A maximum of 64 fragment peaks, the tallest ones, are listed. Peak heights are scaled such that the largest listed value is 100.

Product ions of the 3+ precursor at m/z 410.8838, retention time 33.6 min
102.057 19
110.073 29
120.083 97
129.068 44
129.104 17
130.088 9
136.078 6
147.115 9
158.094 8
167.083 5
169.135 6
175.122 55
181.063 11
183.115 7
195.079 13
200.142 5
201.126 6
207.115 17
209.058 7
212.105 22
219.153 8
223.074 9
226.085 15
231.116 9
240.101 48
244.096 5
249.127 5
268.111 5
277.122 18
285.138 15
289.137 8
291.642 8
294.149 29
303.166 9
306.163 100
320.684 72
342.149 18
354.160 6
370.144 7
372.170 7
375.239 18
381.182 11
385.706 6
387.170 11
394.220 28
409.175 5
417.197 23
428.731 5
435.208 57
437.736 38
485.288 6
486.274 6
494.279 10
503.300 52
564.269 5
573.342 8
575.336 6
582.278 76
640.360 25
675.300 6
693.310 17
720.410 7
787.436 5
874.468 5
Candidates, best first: {"ENLSFHQTVR": "99%"}
PTMs: none
Calculated mass: 1229.6153 Da
Precursor error: +11.6 ppm
Matched intensity: 44%
Bonds covered: 7 of 9
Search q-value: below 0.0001
Protein: Thymidylate kinase (tmk, A0A9Q3SU05)
Protein positions: 162-171
Neutral mass: 1229.630 Da
Order not fixed by the main ion series: E1-N2, T8-V9
Annotation: [(175.12, "y1 +R"), (375.24, "y3 +TV"), (503.30, "y4 +Q"), (640.36, "y5 +H"), (320.68, "y5²⁺"), (787.44, "y6 +F"), (394.22, "y6²⁺"), (874.47, "y7 +S"), (437.74, "y7²⁺"), (494.28, "y8²⁺ +L"), (244.10, "b2 +EN"), (158.09, "y1-NH3"), (485.29, "y4-H2O"), (486.27, "y4-NH3"), (385.71, "y6-NH3²⁺"), (428.73, "y7-H2O²⁺"), (226.09, "b2-H2O"), (102.06, "a1"), (183.12, "int. LS-H2O"), (201.13, "int. LS"), (285.14, "int. FH"), (354.16, "int. SFH-H2O"), (372.17, "int. SFH"), (110.07, "immonium H"), (120.08, "immonium F")]

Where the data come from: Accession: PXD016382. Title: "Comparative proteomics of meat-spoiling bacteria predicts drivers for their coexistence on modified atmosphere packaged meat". The sample: material: bacterial cells; medium: meat simulation medium; time: exponential growth phase. Peptides were produced with trypsin as the protease. Fragment spectra were generated by HCD and measured on Q Exactive HF-X.